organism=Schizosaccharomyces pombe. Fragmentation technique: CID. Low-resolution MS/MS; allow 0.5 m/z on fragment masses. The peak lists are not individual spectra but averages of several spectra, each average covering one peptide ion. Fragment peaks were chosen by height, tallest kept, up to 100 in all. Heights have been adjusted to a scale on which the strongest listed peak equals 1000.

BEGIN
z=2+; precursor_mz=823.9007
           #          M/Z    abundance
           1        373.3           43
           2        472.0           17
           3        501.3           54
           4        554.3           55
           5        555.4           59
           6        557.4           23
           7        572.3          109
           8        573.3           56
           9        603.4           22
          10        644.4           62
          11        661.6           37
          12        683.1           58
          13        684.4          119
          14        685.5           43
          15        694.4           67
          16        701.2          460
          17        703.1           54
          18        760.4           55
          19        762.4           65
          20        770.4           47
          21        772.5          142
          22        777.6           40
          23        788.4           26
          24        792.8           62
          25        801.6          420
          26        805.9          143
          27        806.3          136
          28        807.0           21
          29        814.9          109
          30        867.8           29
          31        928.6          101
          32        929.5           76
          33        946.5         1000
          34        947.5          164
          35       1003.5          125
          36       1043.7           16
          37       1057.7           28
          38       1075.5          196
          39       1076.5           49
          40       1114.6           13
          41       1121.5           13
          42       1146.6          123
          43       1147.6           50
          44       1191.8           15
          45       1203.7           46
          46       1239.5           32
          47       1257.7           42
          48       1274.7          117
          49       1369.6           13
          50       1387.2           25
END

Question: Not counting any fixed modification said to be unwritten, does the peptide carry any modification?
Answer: No, there is none to report.

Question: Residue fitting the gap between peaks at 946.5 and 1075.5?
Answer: Gap of 129.0 observed, consistent with residue mass 129.0 for glutamate (E).

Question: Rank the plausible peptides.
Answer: MQAIKELDSEEEPK (0.99)

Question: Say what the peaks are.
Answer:
  946.5 y8
  701.2 b6
  1075.5 y9
  947.5 y8+i
  684.4 b6-NH3
  1274.7 b11
  572.3 b5
  814.9 precursor-H2O^2
  694.4 y12^2
  555.4 b5-NH3
  554.3 b5-H2O
  1076.5 y9+i
  1203.7 y10
  373.3 y3
  685.5 b6-NH3+i
  1257.7 b11-NH3

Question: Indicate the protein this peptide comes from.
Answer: Uncharacterized protein C8E11.12 (SPAC8E11.12, G2TRM4), residues 9 to 22.